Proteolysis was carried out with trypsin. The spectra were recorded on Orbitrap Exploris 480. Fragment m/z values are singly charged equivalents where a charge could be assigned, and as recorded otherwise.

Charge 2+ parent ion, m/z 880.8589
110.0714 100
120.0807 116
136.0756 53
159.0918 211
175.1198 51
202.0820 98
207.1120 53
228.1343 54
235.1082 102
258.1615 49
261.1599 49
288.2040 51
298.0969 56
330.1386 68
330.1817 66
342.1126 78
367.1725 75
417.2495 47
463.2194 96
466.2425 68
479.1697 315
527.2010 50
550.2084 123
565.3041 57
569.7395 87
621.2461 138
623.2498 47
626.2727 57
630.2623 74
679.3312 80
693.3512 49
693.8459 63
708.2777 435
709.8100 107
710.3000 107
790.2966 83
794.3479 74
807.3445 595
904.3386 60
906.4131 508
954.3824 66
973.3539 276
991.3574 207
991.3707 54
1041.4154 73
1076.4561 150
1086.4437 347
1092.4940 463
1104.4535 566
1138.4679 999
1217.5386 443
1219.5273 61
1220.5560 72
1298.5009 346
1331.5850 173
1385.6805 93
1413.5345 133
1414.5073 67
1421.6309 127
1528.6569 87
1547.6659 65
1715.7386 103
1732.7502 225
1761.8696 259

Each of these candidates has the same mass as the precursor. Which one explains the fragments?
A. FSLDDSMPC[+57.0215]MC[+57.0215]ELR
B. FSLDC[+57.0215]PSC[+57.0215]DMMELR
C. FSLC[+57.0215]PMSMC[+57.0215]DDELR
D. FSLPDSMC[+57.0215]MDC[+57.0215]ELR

B.

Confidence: 99%
Matched peaks: y9 1138.47, b7 807.34, y10 1298.50, y11 1413.53, imm. F 120.08, b2 235.11, b4 463.22, y9(2+) 569.74, y5 679.33, y6 794.35, y8 1041.42, b3-H2O 330.18, y7 954.38, a2 207.11, y2 288.20, y1 175.12, b5 623.25, y3 417.25